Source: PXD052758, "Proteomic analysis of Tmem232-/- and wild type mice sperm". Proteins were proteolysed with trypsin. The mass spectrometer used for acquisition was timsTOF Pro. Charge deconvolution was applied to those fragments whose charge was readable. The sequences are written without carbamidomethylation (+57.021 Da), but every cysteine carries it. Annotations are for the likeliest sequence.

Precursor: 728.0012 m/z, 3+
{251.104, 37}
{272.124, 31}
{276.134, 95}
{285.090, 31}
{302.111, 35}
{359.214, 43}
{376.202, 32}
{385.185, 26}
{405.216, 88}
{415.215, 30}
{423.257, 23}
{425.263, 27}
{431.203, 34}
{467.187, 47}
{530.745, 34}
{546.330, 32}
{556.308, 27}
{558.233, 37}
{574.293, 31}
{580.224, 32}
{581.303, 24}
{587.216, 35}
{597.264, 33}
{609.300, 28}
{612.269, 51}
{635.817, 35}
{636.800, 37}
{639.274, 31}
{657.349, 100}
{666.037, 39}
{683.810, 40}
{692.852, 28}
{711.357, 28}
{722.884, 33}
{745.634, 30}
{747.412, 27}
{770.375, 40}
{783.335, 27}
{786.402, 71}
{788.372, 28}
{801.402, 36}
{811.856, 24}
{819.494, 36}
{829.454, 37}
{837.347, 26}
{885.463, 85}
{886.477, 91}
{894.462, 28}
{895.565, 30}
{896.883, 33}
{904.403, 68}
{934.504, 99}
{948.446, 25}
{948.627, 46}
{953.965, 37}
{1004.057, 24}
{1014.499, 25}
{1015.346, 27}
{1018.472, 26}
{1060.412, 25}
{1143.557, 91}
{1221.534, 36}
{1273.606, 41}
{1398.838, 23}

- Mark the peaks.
  b2+ at 276.13, y6-NH3++ at 385.19, y3+ at 425.26, y4+ at 556.31, y10++ at 636.80, y5+ at 657.35, y6+ at 786.40, y7+ at 885.46, y14++ at 904.40, y8+ at 1014.50, y9+ at 1143.56

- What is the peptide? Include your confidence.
  * FQVWDYAEEEVETMLHR	99%

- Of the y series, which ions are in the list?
  y3, y4, y5, y6, y7, y8, y9, y10 and y14.

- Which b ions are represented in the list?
  b2.

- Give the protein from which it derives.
  5-hydroxymethyl-dUMP N-hydrolase (Dnph1, Q80VJ3), residues 129 to 145.

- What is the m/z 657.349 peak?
  The m/z 657.349 peak is y5+, meaning the last 5 residues (TMLHR), charge 1+.